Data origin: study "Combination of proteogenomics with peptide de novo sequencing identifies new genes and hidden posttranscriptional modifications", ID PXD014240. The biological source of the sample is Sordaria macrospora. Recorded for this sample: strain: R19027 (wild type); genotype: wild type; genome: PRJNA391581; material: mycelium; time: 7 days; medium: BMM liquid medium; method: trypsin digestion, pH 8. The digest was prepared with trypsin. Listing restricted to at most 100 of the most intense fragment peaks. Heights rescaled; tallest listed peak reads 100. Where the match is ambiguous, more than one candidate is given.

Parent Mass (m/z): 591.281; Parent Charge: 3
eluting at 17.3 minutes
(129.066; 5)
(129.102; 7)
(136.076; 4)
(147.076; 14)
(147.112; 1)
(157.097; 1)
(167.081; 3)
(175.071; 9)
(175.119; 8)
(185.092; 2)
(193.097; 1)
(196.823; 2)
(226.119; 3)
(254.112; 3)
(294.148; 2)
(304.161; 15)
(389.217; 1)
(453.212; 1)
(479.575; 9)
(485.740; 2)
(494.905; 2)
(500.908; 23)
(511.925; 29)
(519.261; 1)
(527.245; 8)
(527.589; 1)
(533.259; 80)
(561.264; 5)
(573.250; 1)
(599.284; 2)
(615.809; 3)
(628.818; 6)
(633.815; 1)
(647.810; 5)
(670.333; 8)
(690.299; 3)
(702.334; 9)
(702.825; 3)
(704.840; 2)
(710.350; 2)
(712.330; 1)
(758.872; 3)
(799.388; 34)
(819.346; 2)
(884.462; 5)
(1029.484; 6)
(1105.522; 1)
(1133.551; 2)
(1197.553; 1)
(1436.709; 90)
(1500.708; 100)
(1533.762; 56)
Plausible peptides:
1) SSPPM[+15.9949]ARPIEEQEER | 99%
Modified residues: oxidation on M5; Formula: C72H118N22O28S; Monoisotopic mass: 1770.8207 Da; Matched intensity: 81%; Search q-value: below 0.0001; Organism: Sordaria macrospora; Precursor neutral mass: 1770.821 Da; Residues the ladder does not order: A6-R7, P8-I9, Q12-E13
Peak identities: 1500.708 -> y12, 1436.709 -> y12-CH4SO, 533.259 -> b10-NH3(2+), 1533.762 -> y13-CH4SO, 799.388 -> y13(2+), 500.908 -> y12(3+), 304.161 -> y2, 147.076 -> a2, 175.071 -> b2, 702.334 -> y11(2+), 175.119 -> y1, 670.333 -> y11-CH4SO(2+), 1029.484 -> y8, 628.818 -> y10(2+), 561.264 -> y4, 690.299 -> y5, 167.081 -> internal-SP-H2O, 254.112 -> b3-H2O, 819.346 -> y6, 185.092 -> internal-SP, 157.097 -> internal-SP-CO